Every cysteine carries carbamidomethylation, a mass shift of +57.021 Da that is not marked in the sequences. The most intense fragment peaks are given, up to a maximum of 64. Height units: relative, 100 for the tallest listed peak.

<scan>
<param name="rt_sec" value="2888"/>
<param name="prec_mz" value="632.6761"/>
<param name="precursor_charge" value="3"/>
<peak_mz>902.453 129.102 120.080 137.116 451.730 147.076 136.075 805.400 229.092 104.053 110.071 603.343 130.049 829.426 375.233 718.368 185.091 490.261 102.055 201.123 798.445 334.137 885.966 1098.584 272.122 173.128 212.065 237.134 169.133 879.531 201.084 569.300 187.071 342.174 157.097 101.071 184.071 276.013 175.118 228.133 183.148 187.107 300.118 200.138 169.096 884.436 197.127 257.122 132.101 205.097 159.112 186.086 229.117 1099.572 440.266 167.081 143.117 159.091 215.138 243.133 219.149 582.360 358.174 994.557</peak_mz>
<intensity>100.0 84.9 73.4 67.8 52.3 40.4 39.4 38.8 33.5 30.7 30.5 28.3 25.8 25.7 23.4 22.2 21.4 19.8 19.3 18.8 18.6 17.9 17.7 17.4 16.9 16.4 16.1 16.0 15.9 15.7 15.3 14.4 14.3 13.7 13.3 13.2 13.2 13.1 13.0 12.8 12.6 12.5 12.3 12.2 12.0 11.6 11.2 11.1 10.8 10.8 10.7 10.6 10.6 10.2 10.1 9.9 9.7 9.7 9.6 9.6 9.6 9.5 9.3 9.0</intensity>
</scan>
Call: NNLNLKTPVPSDIDISR
Probability: 99%
Runners-up: -
Chemical formula: C81H138N24O28; Source protein: C-1-tetrahydrofolate synthase, cytoplasmic (MTHFD1, P11586); Protein's organism: Homo sapiens
Peak annotations: {"y1": 175.118, "b2-NH3": 212.065, "b2": 229.092, "internal-PSD": 300.118, "b3": 342.174, "y3": 375.233, "y8++": 451.730, "y4": 490.261, "b5": 569.300, "y5": 603.343, "y6": 718.368, "b7": 798.445, "y7": 805.400, "y8-H2O": 884.436, "y8": 902.453, "b9": 994.557}

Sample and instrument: Sample origin: Homo sapiens. Conditions of this sample: material: cell lysate; method: SILAC, Q Exactive; silac pair: MCF-10A vs MCF-7. Precursor fragmentation: HCD.